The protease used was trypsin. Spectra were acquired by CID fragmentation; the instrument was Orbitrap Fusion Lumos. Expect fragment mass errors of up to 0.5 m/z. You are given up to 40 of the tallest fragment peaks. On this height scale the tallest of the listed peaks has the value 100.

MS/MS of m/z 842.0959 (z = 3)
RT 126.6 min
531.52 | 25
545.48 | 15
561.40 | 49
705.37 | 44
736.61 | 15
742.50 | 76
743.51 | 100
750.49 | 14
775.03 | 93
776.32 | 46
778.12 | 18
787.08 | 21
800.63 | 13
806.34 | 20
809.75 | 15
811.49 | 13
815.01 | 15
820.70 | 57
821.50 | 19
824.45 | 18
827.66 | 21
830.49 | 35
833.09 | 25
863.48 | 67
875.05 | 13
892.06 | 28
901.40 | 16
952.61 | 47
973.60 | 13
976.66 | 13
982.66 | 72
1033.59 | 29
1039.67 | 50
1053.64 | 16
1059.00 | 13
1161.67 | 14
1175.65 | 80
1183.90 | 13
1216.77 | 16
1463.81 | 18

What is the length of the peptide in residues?
20 amino acid residues.

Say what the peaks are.
y4 545.48
y5 +C[Carbamidomethyl] 705.37
y6 +A 776.32
y7 +S 863.48
y8 +L 976.66
y9 +G 1033.59
y10 +Q 1161.67
y12++ +YM[Oxidation] 736.61
y13++ +T 787.08
y15++ +PI 892.06
b5 742.50
b7 +PI 952.61
b8 +T 1053.64
b9 +Y 1216.77
b12++ +M[Oxidation]QG 775.03
b14++ +LS 875.05
b19++ 1175.65
y13-H2O++ 778.12
a6 811.49

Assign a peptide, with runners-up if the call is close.
- [TMT6plex]-AAQLEPITYM[Oxidation]QGLSAC[Carbamidomethyl]EQIR 0.99

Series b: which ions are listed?
b5, b7, b8, b9, b12, b14 and b19.

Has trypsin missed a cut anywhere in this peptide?
There are none.

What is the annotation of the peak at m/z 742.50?
mz=742.50; ion=b5; description=the first 5 residues (AAQLE), charge 1+

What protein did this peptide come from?
Rho-related GTP-binding protein RhoF (RHOF, Q9HBH0), residues 147 to 166.